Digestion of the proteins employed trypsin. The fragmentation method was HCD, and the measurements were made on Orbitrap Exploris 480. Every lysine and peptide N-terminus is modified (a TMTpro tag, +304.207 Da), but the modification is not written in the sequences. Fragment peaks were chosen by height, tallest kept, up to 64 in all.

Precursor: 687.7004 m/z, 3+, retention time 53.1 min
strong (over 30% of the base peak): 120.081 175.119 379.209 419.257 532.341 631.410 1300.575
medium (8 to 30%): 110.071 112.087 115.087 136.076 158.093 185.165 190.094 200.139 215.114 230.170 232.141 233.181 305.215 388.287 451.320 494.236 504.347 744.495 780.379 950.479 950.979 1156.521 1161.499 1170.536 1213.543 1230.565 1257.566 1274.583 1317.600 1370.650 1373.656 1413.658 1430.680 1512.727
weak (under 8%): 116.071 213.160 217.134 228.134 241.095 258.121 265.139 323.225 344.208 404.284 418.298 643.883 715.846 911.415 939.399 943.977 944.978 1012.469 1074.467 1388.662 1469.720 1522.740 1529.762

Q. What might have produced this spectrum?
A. NIVLSGGSTMFRDFGR 99%

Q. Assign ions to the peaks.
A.
112.087 immonium R-NH3
120.081 immonium F
158.093 y1-NH3
175.119 y1
185.165 int. IV-CO
213.160 int. IV
215.114 y2-NH3
232.141 y2
305.215 tag ion
379.209 y3
419.257 b1
494.236 y4
504.347 a2
532.341 b2
631.410 b3
715.846 y13++
744.495 b4
780.379 y6-NH3
911.415 y7-NH3
1012.469 y8-NH3
1156.521 y10-NH3
1213.543 y11-NH3
1230.565 y11
1300.575 y12-NH3
1317.600 y12
1413.658 y13-NH3
1430.680 y13
1512.727 y14-NH3
1529.762 y14

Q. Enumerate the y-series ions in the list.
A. y1, y2, y3, y4, y11, y12, y13 and y14.

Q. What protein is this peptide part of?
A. Actin-related protein 3 (ACTR3, P61158), residues 318 to 333.

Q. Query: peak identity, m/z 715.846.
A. That peak, m/z 715.846, is y13++: the last 13 residues (LSGGSTMFRDFGR), charge 2+.

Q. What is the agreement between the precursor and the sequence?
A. A theoretical m/z of 687.7005 puts the error at -0.2 ppm.